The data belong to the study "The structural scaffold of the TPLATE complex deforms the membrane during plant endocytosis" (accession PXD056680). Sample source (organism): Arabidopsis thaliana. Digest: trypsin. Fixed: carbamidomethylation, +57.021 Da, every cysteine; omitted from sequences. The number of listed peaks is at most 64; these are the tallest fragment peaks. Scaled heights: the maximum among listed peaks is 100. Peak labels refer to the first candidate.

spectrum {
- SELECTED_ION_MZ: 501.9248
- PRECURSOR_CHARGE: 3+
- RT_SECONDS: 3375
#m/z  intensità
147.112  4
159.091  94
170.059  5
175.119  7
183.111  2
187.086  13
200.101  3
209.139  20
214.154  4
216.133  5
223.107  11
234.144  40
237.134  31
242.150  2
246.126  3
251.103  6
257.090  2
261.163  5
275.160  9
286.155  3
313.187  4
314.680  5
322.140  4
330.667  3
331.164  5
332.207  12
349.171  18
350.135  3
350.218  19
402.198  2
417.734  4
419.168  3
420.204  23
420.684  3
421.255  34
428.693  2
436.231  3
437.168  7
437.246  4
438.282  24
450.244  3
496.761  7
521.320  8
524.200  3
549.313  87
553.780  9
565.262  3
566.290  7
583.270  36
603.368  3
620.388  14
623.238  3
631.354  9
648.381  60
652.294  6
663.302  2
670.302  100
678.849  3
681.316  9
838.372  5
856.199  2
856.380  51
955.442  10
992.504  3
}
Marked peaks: 147.112: y1; 159.091: Imm-W; 200.101: internal-AQ; 209.139: a2; 216.133: y2-H2O; 223.107: internal-SY-CO; 234.144: y2; 237.134: b2; 251.103: internal-SY; 275.160: b5^2; 286.155: internal-VW; 313.187: internal-LAQ; 322.140: internal-SYA; 331.164: y3-H2O; 332.207: b3-H2O; 349.171: y3; 350.135: internal-YAD; 350.218: b3; 402.198: y4-H2O; 417.734: b7^2; 420.204: y4; 421.255: b4; 428.693: y7^2; 437.168: internal-SYAD; 521.320: a5; 549.313: b5; 565.262: y5-H2O; 583.270: y5; 620.388: a6; 631.354: b6-NH3; 648.381: b6; 652.294: y6-H2O; 670.302: y6; 838.372: y7-H2O; 856.380: y7; 955.442: y8
ID: HVLAQVWSYADSK
Assignment confidence: 0.99
PTMs: none | Formula: C69H102N18O20 | Calculated mass: 1502.7518 Da | Mass error: +0.5 ppm | Share of listed intensity explained: 84% | Cleavages seen: 11 of 12 | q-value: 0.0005 | Stretches of unproven order: H1-V2